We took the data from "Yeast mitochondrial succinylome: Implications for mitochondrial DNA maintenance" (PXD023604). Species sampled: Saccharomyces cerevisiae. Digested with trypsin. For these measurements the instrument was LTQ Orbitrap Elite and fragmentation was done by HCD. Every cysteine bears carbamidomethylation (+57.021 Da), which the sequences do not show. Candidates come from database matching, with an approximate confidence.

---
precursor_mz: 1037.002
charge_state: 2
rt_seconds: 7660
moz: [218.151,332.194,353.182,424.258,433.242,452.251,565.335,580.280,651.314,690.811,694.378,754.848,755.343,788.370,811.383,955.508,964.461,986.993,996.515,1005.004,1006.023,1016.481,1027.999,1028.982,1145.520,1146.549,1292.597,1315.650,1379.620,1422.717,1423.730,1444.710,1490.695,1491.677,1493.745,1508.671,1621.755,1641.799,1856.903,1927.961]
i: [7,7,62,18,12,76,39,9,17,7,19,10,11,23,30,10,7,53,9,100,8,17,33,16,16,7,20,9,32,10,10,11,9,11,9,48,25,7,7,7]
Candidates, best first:
  [Gln->pyro-Glu]-QLQVIESFEK[Succinyl]HAM[Oxidation]TNAK (confidence 0.99)
Elemental formula: C90H141N23O31S | Calculated monoisotopic mass: 2071.9885 Da | Share of listed intensity explained: 76% | Backbone bonds with an ion: 13 of 16 | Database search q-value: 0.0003 | Taxon: Saccharomyces cerevisiae | Measured neutral mass: 2071.989 Da | Residues the ladder does not order: Q1-Q3, A16-K17
What each peak is:
y2	218.151
y3	332.194
b3	353.182
a4	424.258
y4	433.242
b4	452.251
b5	565.335
y5	580.280
y6	651.314
b6	694.378
y12++	754.848
y12++ M+1	755.343
y7	788.370
y13++	811.383
precursor-CH4SO++	1005.004
y8	1016.481
precursor-H2O++	1027.999
y9	1145.520
y10	1292.597
y11	1379.620
b12	1493.745
y12	1508.671
y13	1621.755